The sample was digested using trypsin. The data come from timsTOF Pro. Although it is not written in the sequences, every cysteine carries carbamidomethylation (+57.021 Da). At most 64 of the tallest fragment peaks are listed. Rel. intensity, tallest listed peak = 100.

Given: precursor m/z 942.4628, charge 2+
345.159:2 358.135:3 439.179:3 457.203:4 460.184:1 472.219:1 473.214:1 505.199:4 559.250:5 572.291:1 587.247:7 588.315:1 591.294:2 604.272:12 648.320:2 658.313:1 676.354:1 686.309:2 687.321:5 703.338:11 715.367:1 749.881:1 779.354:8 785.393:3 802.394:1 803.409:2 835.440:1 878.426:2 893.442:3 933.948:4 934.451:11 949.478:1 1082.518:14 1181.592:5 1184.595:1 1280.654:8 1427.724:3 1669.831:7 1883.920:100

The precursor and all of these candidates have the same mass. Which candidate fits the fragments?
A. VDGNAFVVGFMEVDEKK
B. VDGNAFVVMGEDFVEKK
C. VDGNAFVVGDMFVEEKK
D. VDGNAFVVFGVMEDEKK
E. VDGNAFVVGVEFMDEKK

Answer: D
Per candidate, the matched b and y ions number 12 for A, 11 for B, 11 for C, 14 for D and 11 for E.

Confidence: almost certain
Peak identities:
  358.14 DGNA internal
  457.20 b5+
  587.25 b6-NH3+
  591.29 y10++
  604.27 b6+
  648.32 y5+
  686.31 b7-NH3+
  703.34 b7+
  749.88 y13++
  779.35 y6+
  878.43 y7+
  933.95 parent-NH3++
  949.48 b9+
  1082.52 y9+
  1181.59 y10+
  1280.65 y11+
  1427.72 y12+
  1669.83 y15+
  1883.92 parent+